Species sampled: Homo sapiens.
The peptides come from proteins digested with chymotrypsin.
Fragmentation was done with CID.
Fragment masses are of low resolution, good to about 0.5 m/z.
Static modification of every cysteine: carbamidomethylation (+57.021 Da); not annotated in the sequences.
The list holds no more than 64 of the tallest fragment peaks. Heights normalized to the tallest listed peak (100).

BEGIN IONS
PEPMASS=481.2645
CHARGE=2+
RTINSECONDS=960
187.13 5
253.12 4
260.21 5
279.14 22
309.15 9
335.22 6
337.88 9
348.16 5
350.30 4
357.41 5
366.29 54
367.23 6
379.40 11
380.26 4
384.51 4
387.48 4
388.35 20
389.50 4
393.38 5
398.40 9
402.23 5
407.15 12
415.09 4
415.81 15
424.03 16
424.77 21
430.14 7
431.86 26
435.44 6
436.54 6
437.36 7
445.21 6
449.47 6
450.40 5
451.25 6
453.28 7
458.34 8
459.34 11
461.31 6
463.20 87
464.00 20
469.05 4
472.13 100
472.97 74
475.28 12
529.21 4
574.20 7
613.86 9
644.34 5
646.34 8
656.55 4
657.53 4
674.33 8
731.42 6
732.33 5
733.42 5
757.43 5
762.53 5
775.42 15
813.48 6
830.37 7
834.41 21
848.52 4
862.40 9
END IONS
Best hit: VSEEEKKL
Assignment confidence: confident
Modifications: none; Chemical formula: C41H72N10O16; Theoretical neutral mass: 960.5128 Da; Protein match: Complement factor B (CFB, P00751); Position in protein: 633-640; Taxon: Homo sapiens; Measured neutral mass: 960.514 Da
Ion assignments:
| m/z | ion |
|---|---|
| 260.21 | y2+ +KL |
| 388.35 | y3+ +K |
| 646.34 | y5+ +EE |
| 775.42 | y6+ +E |
| 862.40 | y7+ +S |
| 431.86 | y7++ |
| 187.13 | b2+ +VS |
| 445.21 | b4+ +EE |
| 574.20 | b5+ +E |
| 830.37 | b7+ +KK |
| 415.81 | b7++ |
| 757.43 | y6-H2O+ |
| 379.40 | y6-H2O++ |
| 813.48 | b7-NH3+ |
| 472.13 | prec-H2O++ |
| 389.50 | y3+ 13C |